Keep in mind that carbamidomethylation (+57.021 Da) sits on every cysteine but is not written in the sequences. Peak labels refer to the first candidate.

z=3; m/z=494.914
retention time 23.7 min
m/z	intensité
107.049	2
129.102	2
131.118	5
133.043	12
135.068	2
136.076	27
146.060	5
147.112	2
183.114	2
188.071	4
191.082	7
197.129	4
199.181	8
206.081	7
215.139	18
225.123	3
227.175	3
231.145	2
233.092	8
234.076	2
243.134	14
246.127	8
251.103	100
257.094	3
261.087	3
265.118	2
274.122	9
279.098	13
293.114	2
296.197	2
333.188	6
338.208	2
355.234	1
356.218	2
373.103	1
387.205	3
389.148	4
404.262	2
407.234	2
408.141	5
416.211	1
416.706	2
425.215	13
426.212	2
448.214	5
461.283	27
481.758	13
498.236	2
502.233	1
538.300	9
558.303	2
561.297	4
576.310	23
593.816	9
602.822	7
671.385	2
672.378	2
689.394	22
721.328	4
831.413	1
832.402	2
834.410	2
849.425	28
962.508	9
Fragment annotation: 147.112: y1+, 962.508: y9+, 481.758: y9++, 538.300: y10++, 602.822: y11++, 279.098: b2+, 408.141: b3+, 129.102: y1-H2O+, 593.816: y11-H2O++, 261.087: b2-H2O+, 251.103: a2+, 136.076: Y immonium
ID: YDELAGRALSEMK
Probability correct: 90%
Other candidates: none found
Mods: none | Chemical formula: C63H103N17O22S | Calculated mass: 1481.7184 Da | Intensity explained: 40% | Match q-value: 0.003 | Observed mass: 1481.720 Da | Order not fixed by the main ion series: Y1-D2, A5-M12

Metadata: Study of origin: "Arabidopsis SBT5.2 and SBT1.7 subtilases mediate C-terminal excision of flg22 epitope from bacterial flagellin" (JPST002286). Apoplastic fluid or o-chlorophenol-extracted culture medium proteins (or gel pieces) reduced with TCEP, alkylated, Lys-C/trypsin digested, C18 desalted; flagellin digests extracted without trypsin. Nano-LC C18, Q Exactive DDA, HCD top10. The digest was prepared with trypsin. Fragment spectra were generated by HCD and measured on Q Exactive.